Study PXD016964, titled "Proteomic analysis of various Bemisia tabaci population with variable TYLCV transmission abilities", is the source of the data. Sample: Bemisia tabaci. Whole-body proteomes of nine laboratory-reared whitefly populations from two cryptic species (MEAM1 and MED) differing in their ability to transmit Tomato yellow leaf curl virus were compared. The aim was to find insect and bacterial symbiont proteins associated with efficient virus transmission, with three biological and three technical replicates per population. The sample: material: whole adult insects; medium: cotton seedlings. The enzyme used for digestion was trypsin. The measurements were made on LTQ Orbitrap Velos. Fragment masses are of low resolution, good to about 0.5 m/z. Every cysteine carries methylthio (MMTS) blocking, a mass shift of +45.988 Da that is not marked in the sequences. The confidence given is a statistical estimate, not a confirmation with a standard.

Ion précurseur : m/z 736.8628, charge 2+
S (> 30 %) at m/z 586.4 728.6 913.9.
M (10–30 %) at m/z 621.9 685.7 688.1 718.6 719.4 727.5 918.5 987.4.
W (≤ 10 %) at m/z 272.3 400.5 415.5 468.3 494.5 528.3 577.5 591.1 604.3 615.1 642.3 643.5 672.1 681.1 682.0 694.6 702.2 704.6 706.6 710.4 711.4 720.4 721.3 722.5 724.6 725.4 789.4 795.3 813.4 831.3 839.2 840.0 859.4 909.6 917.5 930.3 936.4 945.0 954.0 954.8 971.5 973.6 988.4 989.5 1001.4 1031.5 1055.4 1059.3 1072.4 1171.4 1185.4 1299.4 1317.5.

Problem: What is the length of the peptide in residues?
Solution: 13 residues in total.

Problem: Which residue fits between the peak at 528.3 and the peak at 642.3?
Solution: The residue mass of asparagine (N) is 114.0, which matches the gap of 114.0.

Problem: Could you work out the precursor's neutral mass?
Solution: Applying (m/z − 1.00728) × 2 yields 1471.711 Da.

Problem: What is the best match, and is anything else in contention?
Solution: {"ETAPSPTFNQQPR": "99%"}

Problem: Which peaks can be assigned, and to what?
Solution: 468.3 = b5-H2O; 494.5 = y8²⁺; 528.3 = y4; 586.4 = y10²⁺; 621.9 = y11²⁺; 642.3 = y5; 672.1 = y12²⁺; 727.5 = prec-H2O²⁺; 728.6 = prec-NH3²⁺; 789.4 = y6; 813.4 = b8-H2O; 831.3 = b8; 987.4 = y8; 988.4 = y8 M+1; 1055.4 = b10-H2O

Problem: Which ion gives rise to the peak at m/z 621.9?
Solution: m/z 621.9 is assigned as y11²⁺, that is, the last 11 residues (APSPTFNQQPR), charge 2+.

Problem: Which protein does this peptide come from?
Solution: PDZ domain-containing protein (BEMITA_LOCUS6647, A0A9P0A9I9), residues 1506 to 1518.

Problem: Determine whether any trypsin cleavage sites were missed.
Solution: There are none.

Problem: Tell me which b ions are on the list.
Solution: b8.